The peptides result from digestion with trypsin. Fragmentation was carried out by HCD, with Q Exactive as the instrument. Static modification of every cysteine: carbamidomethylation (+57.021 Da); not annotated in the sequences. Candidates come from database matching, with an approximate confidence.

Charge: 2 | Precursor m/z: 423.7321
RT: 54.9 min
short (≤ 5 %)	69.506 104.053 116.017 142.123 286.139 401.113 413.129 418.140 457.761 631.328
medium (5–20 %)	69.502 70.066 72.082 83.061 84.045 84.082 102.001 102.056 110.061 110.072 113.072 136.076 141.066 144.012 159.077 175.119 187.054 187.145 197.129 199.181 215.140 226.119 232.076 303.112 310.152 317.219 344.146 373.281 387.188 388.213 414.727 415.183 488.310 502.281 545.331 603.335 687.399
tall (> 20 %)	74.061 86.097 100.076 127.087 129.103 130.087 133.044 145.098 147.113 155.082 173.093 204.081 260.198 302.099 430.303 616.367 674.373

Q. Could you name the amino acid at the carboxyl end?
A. Lysine (K).

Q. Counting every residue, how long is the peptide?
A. 8 amino acid residues.

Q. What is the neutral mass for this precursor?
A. Neutral mass = 2 × (m/z − 1.00728) = 845.450 Da.

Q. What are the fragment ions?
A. y1 +K (147.11); y2 +I (260.20); y3 +L (373.28); y4 +D (488.31); y5 +D (603.34); y6 +A (674.37); y7^2 +T (388.21); b2 +AT (173.09); y1-H2O (129.10); y1-NH3 (130.09); b2-H2O (155.08); b3-H2O (226.12); a2 (145.10); parent-H2O^2 (414.73); int ADD (302.10); int DDL (344.15); int ADDL (415.18); imm. T (74.06); imm. K-NH3 (84.08); imm. L/I (86.10)

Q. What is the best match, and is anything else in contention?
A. ATADDLIK
Assignment confidence: 0.99

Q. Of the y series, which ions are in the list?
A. y1, y2, y3, y4, y5, y6 and y7.

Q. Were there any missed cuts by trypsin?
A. Count: 0.